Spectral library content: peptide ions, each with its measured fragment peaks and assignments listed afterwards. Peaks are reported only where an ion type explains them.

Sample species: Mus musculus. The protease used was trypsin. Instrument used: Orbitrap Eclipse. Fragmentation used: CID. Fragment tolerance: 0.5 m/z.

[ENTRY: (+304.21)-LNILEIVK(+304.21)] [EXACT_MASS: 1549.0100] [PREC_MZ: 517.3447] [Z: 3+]
Ion m/z	INTENSITY	annotation
332.3	4	y3++
379.9	8	b4++
396.8	3	y4++
444.5	26	b5++ or y5-H2O++
451.5	56	y1
501.0	70	b6++
550.5	100	y2 or b7++
645.5	4	b3
663.5	4	y3
758.5	4	b4
792.6	2	y4
887.6	18	b5
888.8	3	b5 M+1
How sure: high, 99%

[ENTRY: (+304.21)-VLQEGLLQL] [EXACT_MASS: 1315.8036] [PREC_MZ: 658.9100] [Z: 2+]
Ion m/z	INTENSITY	annotation
242.1	17	y2-H2O
260.0	20	y2
373.3	14	y3
645.7	26	b3
650.0	72	prec-H2O++
672.6	15	y6
831.3	17	b5
944.7	74	b6
1057.7	100	b7
How sure: high, 98%

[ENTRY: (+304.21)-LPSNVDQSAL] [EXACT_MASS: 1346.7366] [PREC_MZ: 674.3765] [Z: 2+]
Ion m/z	INTENSITY	annotation
418.4	77	b1 or y4
533.3	14	y5
602.3	9	b3
665.5	20	prec-H2O++
716.4	11	b4
815.6	35	b5
930.5	100	y9 or b6
1058.5	19	b7
How sure: high, 99%